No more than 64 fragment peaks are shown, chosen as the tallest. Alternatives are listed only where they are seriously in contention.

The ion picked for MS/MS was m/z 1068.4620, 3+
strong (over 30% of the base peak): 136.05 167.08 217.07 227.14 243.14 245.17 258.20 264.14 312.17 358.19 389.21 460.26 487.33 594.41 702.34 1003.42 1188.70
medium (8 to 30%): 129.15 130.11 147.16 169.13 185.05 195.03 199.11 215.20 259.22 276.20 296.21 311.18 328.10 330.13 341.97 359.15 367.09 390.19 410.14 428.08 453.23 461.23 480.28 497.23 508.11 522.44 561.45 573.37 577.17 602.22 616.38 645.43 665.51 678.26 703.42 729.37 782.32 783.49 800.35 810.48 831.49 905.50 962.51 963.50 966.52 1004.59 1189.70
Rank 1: LES(ph)PPPSTNPFLEDETT(ph)PEMEELALEK [25%]; LES(ph)PPPSTNPFLEDET(ph)TPEMEELALEK [20%]; LESPPPS(ph)TNPFLEDETT(ph)PEMEELALEK [15%]; LESPPPS(ph)TNPFLEDET(ph)TPEMEELALEK [15%]
The fragments leave the site open.
Precursor neutral mass: 3202.364 Da
Annotation under the best match: 147.16 y1; 276.20 y2; 389.21 y3; 460.26 y4; 573.37 y5; 702.34 y6; 831.49 y7; 962.51 y8; 1188.70 y10; 800.35 y13 2+; 243.14 b2; 410.14 b3; 1003.42 b9; 129.15 y1-H2O; 258.20 y2-H2O; 312.17 b3-H3PO4; 905.50 b9-H3PO4; 215.20 a2; 461.23 y4 isotope; 1004.59 b9 isotope; 1189.70 y10 isotope

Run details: The sample is from Mus musculus. Acquisition instrument: Orbitrap Fusion Lumos. MS2 resolution: low (0.5 m/z tolerance).